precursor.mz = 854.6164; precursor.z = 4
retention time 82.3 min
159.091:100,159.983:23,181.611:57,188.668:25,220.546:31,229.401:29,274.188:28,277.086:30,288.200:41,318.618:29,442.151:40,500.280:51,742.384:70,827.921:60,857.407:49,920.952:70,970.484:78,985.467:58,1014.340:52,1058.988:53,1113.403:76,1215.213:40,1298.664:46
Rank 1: GGPDGGDGGDGGDVWM(+15.99)EADENLNTLIDYRFEK (very likely)
PTMs: oxidation on M16 | Calculated monoisotopic mass: 3414.4583 Da | Precursor error: -6.4 ppm | Matched intensity: 66% | Cleavages seen: 10 of 31 | Neutral mass: 3414.436 Da | Residues whose order the peaks leave open: G1-D13, A18-D19, E20-L22, N23-L25, Y28-K32
What each peak is: 742.384 [y5+], 857.407 [y6+], 970.484 [y7+], 1298.664 [y10+], 827.921 [y13++], 920.952 [y15++], 985.467 [y16++], 1058.988 [y17++], 1014.340 [b13+], 1113.403 [b14+], 442.151 [internal PDGGD], 159.091 [imm W]

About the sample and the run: Protease for the digest: trypsin. Fragmentation: HCD; instrument: Orbitrap Fusion Lumos.